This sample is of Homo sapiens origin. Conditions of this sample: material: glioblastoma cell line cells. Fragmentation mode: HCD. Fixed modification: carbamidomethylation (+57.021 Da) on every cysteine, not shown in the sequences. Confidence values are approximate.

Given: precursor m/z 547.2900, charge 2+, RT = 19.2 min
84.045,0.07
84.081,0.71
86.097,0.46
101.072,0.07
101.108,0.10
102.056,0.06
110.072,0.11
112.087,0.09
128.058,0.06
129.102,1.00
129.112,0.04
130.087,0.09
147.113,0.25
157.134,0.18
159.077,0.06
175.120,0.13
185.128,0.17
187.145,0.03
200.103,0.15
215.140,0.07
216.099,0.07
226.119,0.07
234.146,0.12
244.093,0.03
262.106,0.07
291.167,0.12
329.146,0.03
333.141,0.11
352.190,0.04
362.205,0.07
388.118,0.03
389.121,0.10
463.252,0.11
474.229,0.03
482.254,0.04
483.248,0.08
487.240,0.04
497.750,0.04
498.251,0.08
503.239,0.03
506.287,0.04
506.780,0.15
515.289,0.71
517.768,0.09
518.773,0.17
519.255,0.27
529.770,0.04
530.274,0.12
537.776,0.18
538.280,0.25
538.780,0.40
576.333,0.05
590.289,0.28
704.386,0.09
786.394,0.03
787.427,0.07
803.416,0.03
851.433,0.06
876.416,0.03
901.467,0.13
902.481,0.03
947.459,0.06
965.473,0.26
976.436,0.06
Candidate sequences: {"KNM(+15.99)QLTAGSK": "99%"}
PTMs: oxidation on M3 | Formula: C44H80N14O16S | Mass error: +5.2 ppm | Intensity explained: 62% | Cleavages seen: 9 of 9 | From protein: Pre-mRNA-splicing factor SPF27 (BCAS2, O75934) | Species: Homo sapiens | Measured neutral mass: 1092.565 Da | Order taken from the database: none
Identified fragments:
y1 +K: 147.113
y2 +S: 234.146
y3 +G: 291.167
y4 +A: 362.205
y5 +T: 463.252
y6 +L: 576.333
y7 +Q: 704.386
y8 +M(+15.99): 851.433
y9 +N: 965.473
y9++: 483.248
b7: 803.416
b9 +GS: 947.459
b9++: 474.229
y1-H2O: 129.102
y1-NH3: 130.087
y8-CH4SO: 787.427
b2-NH3: 226.119
b7-NH3: 786.394
a1: 101.108
precursor-CH4SO++: 515.289
precursor-H2O++: 538.280
precursor-NH3++: 538.780
int. AGS: 216.099
immonium Q-NH3: 84.045
immonium K-NH3: 84.081
immonium L/I: 86.097
immonium Q: 101.072